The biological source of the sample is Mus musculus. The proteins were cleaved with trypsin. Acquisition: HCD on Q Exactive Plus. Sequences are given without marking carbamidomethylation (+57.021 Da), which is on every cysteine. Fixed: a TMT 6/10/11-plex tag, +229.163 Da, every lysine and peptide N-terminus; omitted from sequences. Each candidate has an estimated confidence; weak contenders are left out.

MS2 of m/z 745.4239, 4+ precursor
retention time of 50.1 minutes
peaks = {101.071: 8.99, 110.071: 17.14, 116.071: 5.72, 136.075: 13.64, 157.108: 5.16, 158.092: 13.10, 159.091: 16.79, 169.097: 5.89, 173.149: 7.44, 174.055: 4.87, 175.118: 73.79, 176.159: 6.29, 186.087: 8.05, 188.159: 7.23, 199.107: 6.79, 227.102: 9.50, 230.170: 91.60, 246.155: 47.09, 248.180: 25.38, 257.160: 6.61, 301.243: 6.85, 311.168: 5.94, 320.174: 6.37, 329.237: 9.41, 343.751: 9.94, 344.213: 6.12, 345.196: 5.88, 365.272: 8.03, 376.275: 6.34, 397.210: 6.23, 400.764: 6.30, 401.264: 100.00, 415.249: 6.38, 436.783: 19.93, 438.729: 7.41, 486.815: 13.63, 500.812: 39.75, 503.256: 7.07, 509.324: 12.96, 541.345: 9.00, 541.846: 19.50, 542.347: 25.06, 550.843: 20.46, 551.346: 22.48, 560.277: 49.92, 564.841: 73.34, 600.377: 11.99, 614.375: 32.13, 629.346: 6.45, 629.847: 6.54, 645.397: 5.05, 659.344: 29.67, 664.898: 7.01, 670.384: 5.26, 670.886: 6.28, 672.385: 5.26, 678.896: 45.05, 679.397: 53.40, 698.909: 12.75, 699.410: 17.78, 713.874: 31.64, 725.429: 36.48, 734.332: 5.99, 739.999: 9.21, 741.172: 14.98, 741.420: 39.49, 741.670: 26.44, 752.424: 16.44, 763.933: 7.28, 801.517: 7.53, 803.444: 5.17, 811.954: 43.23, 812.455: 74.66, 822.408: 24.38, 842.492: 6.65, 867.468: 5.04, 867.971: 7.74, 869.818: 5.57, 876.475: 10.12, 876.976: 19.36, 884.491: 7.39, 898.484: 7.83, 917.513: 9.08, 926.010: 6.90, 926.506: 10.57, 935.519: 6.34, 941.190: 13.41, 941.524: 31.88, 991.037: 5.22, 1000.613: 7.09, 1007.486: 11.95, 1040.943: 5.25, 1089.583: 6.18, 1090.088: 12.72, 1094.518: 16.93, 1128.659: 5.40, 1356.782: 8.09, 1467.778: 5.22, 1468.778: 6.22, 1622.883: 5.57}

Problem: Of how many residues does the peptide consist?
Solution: A total of 21 residues.

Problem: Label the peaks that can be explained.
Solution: y1 +R (175.12), y5 (541.35), y7 +PS (725.43), y8(2+) +K (541.85), y11(2+) +GQE (698.91), y13(2+) +PE (811.95), y14(2+) +E (876.48), y15(2+) +V (926.01), y18(2+) +AQQ (1089.58), b1 +V (329.24), b2(2+) +K (343.75), b3 +D (801.52), b3(2+) (401.26), b4(2+) +A (436.78), b5 +Q (1000.61), b5(2+) (500.81), b6(2+) +Q (564.84), b7(2+) +V (614.38), b8 +E (1356.78), b8(2+) (678.90), b12(2+) (884.49), b20(3+) (935.52), y1-H2O (157.11), y1-NH3 (158.09), y2-NH3 (257.16), y13-NH3(2+) (803.44), y14-H2O(2+) (867.47), b8-NH3(2+) (670.38), a1 (301.24), p-NH3(4+) (741.17), internal KPS (542.35), internal KDAQ (672.39), internal PEGQEK (898.48), imm(Q) (101.07), tag ion (230.17), b8-NH3(2+) 13C (670.89), b8(2+) 13C (679.40), y11(2+) 13C (699.41), p-NH3(4+) 13C (741.42), p-NH3(4+) 13C2 (741.67), y13(2+) 13C (812.46), y14-H2O(2+) 13C (867.97), y14(2+) 13C (876.98), y15(2+) 13C (926.51), y18(2+) 13C (1090.09)

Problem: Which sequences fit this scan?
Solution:
1) VKDAQQVEPEGQEKPSPAVVR - 0.99

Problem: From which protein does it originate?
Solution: Protein PRRC2C (Prrc2c, Q3TLH4), residues 2080 to 2100.

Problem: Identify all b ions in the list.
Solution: b1, b2, b3, b4, b5, b6, b7, b8, b12 and b20.

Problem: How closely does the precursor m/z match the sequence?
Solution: The error is -4.7 ppm, given a calculated m/z of 745.4274.